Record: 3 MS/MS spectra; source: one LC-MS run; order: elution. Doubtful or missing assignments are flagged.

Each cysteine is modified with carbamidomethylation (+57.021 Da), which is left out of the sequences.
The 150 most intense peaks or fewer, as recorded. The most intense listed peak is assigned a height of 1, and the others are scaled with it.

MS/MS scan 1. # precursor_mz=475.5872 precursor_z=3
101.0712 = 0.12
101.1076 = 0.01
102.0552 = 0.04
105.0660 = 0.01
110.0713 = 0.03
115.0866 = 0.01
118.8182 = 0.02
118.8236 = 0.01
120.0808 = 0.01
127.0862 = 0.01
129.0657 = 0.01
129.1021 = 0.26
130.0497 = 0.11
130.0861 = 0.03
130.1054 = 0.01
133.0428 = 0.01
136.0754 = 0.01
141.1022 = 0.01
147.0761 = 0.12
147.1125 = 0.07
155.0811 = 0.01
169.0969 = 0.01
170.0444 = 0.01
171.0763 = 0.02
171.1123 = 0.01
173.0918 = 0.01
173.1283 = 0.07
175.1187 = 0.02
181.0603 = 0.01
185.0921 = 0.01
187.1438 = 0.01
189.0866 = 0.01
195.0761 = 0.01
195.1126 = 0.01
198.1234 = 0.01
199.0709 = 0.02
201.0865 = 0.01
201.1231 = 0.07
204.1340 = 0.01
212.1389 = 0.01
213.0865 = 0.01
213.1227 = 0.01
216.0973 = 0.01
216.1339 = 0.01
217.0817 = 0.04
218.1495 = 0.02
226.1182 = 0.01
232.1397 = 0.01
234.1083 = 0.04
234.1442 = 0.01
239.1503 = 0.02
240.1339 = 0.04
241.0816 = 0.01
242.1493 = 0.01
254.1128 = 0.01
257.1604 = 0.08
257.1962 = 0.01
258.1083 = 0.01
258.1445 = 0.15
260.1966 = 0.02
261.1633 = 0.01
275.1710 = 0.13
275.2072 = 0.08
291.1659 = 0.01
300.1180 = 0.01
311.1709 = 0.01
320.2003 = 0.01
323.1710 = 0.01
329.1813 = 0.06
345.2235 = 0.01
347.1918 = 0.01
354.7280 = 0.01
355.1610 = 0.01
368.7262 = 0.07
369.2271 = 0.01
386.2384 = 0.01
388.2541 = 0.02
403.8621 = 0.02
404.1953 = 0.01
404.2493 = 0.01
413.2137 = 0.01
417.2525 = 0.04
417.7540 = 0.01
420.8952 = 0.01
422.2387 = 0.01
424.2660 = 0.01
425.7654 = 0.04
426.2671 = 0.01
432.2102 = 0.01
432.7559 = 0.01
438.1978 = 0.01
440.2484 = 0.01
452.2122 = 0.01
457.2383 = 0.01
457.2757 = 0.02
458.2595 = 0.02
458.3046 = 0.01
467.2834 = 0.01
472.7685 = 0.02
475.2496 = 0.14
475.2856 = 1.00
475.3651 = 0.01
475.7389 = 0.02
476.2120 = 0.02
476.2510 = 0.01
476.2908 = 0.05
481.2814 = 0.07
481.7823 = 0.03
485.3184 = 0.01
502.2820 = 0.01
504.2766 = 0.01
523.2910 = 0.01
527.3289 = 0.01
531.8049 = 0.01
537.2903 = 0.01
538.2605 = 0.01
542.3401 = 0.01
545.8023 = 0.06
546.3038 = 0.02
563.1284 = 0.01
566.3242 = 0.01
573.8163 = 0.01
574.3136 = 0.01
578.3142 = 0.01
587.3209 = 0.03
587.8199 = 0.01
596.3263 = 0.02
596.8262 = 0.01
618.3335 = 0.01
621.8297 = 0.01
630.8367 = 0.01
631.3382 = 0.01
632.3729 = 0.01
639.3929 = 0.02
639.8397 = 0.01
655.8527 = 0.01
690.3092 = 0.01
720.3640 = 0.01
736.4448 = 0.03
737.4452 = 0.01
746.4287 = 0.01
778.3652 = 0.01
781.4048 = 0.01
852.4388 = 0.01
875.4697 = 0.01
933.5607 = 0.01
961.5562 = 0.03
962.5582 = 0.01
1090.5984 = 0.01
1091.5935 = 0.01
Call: SKLRGPPPQETSQ, firm, 99%
Molecular formula: C60H101N19O21
Calculated mass: 1423.7419 Da
Cleavages seen: 10 of 12
Source protein: Isoform 3 of Myosin-11 (MYH11, P35749-3)
Ion assignments:
147.0761	y1
234.1083	y2
216.1339	b2
485.3184	b4
542.3401	b5
639.3929	b6
320.2003	b6++
736.4448	b7
368.7262	b7++
417.2525	b8++
961.5562	b9
481.2814	b9++
1090.5984	b10
545.8023	b10++
596.3263	b11++
639.8397	b12++
129.0657	y1-H2O
130.0497	y1-NH3
216.0973	y2-H2O
217.0817	y2-NH3
198.1234	b2-H2O
472.7685	b9-NH3++
537.2903	b10-NH3++
587.3209	b11-H2O++
630.8367	b12-H2O++
933.5607	a9
323.1710	internal PPQ
355.1610	internal PQE
424.2660	internal LRGP
452.2122	internal PPQE
101.0712	immonium Q
101.1076	immonium K
102.0552	immonium E
369.2271	b7++ iso1
417.7540	b8++ iso1
481.7823	b9++ iso1
546.3038	b10++ iso1
587.8199	b11-H2O++ iso1
596.8262	b11++ iso1
631.3382	b12-H2O++ iso1
737.4452	b7 iso1
962.5582	b9 iso1
1091.5935	b10 iso1

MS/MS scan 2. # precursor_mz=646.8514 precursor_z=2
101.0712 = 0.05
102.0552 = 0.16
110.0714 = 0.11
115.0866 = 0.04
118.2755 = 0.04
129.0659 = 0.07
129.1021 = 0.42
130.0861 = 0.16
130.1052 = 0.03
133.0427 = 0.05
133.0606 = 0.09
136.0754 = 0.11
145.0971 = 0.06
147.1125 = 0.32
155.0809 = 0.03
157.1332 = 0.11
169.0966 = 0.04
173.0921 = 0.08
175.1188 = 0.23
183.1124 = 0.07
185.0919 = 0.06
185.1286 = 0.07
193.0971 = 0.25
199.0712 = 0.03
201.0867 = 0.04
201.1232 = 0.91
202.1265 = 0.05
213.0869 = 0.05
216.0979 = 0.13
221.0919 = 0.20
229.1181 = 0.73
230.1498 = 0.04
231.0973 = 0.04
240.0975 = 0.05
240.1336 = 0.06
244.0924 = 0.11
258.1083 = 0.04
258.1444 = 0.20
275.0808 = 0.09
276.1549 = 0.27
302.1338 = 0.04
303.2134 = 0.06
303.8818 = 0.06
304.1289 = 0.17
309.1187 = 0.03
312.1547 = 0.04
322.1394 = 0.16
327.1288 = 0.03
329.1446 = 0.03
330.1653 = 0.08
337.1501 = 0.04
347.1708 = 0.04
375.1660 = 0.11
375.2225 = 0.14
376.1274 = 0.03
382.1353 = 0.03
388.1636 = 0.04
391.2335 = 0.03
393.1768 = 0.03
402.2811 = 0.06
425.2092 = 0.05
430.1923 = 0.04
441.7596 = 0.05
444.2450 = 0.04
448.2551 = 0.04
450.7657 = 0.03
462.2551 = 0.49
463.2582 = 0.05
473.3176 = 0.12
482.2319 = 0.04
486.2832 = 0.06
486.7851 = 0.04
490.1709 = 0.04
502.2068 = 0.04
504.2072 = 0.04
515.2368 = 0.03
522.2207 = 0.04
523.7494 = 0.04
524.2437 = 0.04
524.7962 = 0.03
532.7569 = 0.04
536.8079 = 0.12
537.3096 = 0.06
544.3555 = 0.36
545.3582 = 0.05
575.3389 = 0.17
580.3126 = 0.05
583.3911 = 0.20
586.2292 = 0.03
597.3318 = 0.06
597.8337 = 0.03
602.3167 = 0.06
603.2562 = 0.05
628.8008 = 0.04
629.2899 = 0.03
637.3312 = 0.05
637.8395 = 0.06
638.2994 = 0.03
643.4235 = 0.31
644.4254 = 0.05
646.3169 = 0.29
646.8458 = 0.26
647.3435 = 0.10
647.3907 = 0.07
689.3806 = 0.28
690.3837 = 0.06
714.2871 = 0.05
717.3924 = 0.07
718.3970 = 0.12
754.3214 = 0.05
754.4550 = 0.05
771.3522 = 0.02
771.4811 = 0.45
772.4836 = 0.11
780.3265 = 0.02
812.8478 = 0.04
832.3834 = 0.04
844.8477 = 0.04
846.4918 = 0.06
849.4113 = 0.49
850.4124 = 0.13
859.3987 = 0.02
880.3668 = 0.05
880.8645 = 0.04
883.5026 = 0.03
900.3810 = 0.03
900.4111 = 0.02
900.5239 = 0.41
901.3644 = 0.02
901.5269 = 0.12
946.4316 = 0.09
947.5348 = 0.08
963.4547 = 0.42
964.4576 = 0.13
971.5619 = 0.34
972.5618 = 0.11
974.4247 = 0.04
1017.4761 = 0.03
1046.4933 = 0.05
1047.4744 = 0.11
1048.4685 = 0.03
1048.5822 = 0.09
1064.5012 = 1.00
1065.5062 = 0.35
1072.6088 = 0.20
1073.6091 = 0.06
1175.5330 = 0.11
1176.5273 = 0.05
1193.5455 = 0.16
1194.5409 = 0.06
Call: GYTAEQVAAVKR, firm, 99%
Molecular formula: C56H93N17O18
Calculated mass: 1291.6884 Da
Cleavages seen: 10 of 11
Source protein: DnaJ homolog subfamily B member 12 (DNAJB12, Q9NXW2)
Ion assignments:
175.1188	y1
303.2134	y2
402.2811	y3
473.3176	y4
544.3555	y5
643.4235	y6
771.4811	y7
900.5239	y8
450.7657	y8++
971.5619	y9
486.2832	y9++
1072.6088	y10
536.8079	y10++
221.0919	b2
322.1394	b3
393.1768	b4
522.2207	b5
754.4550	y7-NH3
883.5026	y8-NH3
441.7596	y8-H2O++
304.1289	b3-H2O
375.1660	b4-H2O
504.2072	b5-H2O
193.0971	a2
637.8395	precursor-H2O++
646.8458	precursor++
302.1338	internal TAE
329.1446	internal AEQ
430.1923	internal TAEQ
101.0712	immonium Q
102.0552	immonium E
136.0754	immonium Y
486.7851	y9++ iso1
537.3096	y10++ iso1
545.3582	y5 iso1
644.4254	y6 iso1
647.3435	precursor++ iso1
772.4836	y7 iso1
901.5269	y8 iso1
972.5618	y9 iso1
1073.6091	y10 iso1
Probably co-isolated: VETNCNLSVEK (2+, m/z 646.81): y1 147.1125, b2 229.1181, y2 276.1549, b3 330.1653, y3 375.2225, y4 462.2551, y5 575.3389, y6 689.3806, y7 849.4113, y8 963.4547, y9 1064.5012, y10 1193.5455

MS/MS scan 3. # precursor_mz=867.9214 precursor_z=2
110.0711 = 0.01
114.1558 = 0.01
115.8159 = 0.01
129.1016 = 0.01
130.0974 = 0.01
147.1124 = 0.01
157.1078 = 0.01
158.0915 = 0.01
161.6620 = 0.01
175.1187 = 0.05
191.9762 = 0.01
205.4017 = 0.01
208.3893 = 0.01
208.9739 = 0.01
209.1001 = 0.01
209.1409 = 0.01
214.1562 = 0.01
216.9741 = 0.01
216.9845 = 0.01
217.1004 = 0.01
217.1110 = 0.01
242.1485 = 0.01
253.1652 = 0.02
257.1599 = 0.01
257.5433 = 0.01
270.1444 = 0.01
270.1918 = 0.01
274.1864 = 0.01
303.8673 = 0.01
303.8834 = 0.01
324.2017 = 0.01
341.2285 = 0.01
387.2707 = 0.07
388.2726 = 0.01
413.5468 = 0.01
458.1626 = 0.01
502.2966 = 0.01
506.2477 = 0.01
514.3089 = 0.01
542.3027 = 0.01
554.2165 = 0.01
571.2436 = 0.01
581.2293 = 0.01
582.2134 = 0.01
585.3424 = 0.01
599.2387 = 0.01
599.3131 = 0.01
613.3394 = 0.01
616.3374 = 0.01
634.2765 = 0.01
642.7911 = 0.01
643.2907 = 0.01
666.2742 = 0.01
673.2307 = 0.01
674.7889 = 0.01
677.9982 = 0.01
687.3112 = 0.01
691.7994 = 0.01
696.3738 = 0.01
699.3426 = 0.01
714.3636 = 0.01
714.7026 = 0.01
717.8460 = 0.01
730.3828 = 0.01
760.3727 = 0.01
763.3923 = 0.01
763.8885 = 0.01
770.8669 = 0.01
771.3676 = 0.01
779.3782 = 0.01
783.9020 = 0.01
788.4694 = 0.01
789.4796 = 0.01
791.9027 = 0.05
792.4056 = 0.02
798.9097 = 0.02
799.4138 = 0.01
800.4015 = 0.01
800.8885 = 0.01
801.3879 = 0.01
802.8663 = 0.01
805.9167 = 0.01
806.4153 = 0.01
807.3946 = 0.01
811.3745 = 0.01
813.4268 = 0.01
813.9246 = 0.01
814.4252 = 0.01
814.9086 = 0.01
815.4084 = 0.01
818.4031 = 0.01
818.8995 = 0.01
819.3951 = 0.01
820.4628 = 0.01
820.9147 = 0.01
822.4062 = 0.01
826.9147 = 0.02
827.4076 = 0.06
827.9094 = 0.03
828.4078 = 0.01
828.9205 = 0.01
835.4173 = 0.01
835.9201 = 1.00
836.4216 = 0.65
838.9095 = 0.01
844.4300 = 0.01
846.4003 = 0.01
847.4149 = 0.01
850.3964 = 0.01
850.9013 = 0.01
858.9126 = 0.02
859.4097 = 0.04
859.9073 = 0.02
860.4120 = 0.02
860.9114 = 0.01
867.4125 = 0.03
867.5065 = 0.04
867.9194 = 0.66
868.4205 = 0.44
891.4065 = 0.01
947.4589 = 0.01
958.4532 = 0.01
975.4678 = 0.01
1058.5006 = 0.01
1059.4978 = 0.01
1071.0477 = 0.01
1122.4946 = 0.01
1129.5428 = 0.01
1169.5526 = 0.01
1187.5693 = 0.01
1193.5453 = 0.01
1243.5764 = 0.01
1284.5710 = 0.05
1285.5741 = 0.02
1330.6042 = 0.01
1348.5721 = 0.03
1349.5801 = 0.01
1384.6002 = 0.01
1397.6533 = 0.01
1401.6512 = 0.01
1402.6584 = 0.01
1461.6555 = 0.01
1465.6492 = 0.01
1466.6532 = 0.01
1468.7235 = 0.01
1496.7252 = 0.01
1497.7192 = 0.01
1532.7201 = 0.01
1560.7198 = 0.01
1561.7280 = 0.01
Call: LRASNAM(+15.99)MNNNDLVR, tentative, 55%; or other, tentative, 45%
Ion assignments:
175.1187	y1
274.1864	y2
387.2707	y3
502.2966	y4
616.3374	y5
730.3828	y6
844.4300	y7
975.4678	y8
1122.4946	y9
1193.5453	y10
1465.6492	y13
811.3745	y14++
270.1918	b2
341.2285	b3
542.3027	b5
613.3394	b6
760.3727	b7
1348.5721	b12
674.7889	b12++
1461.6555	b13
1560.7198	b14
157.1078	y1-H2O
158.0915	y1-NH3
257.1599	y2-NH3
599.3131	y5-NH3
827.4076	y7-NH3
1058.5006	y9-CH4SO
1129.5428	y10-CH4SO
1243.5764	y11-CH4SO
1401.6512	y13-CH4SO
779.3782	y14-CH4SO++
802.8663	y14-NH3++
253.1652	b2-NH3
324.2017	b3-NH3
696.3738	b7-CH4SO
1169.5526	b11-CH4SO
1284.5710	b12-CH4SO
666.2742	b12-NH3++
1397.6533	b13-CH4SO
1496.7252	b14-CH4SO
514.3089	a5
585.3424	a6
1532.7201	a14
835.9201	precursor-CH4SO++
858.9126	precursor-H2O++
859.4097	precursor-NH3++
867.9194	precursor++
458.1626	internal NNND
388.2726	y3 iso1
828.4078	y7-NH3 iso1
836.4216	precursor-CH4SO++ iso1
859.9073	precursor-NH3++ iso1
860.4120	precursor-NH3++ iso2
860.9114	precursor-NH3++ iso3
868.4205	precursor++ iso1
1059.4978	y9-CH4SO iso1
1285.5741	b12-CH4SO iso1
1349.5801	b12 iso1
1402.6584	y13-CH4SO iso1
1466.6532	y13 iso1
1497.7192	b14-CH4SO iso1
1561.7280	b14 iso1

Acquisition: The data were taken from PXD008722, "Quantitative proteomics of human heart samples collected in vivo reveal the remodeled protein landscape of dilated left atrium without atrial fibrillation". Material from Homo sapiens was analysed. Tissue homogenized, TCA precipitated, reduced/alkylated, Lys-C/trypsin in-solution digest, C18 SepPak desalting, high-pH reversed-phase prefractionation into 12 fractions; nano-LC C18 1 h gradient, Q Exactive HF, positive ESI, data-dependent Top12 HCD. Sample details: material: right atrium biopsy; clinical group: mitral valve regurgitation; fraction: 3. The digestion used trypsin. Dissociation method: HCD.